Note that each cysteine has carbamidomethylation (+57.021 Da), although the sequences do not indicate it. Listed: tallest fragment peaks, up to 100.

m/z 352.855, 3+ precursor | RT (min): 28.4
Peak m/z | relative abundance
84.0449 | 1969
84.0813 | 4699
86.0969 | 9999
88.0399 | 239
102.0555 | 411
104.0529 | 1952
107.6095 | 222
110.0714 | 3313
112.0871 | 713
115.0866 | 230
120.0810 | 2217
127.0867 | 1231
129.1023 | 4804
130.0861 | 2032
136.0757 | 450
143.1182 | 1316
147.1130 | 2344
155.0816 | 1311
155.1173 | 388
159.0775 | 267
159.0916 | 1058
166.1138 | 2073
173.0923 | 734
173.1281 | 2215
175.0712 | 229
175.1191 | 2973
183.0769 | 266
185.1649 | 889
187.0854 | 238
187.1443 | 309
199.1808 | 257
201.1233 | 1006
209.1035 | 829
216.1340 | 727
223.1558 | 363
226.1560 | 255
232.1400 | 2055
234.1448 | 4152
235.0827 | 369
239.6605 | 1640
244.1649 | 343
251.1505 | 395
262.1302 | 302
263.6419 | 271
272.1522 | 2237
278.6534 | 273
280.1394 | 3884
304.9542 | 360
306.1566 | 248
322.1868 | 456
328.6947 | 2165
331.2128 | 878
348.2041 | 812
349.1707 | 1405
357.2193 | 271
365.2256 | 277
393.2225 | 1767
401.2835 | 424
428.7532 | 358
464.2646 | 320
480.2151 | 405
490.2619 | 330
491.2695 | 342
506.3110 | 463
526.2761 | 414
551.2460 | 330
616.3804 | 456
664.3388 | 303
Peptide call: AAHILAMDSK
Match confidence: confident, 99%
Elemental formula: C45H77N13O14S
Matched intensity: 55%
Backbone bonds with an ion: 7 of 9
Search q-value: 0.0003
Precursor neutral mass: 1055.543 Da
Residues the ladder does not order: A1-H3
Annotation:
86.10	immonium L/I
129.10	y1-18
84.08	immonium K-17
234.14	y2
280.14	b3
110.07	immonium H
147.11	y1
130.09	y1-17
104.05	immonium M
393.22	b4
349.17	y3
209.10	internal-AH
216.13	y2-18
506.31	b5
322.19	internal-AHI
480.22	y4
251.15	internal-HI
223.16	internal-HI-28
551.25	y5
664.34	y6
262.13	b3-18
88.04	immonium D
115.09	a2

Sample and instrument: The analysed material came from Dreissena polymorpha. Proteins were proteolysed with trypsin. The instrument in this experiment was Q Exactive HF.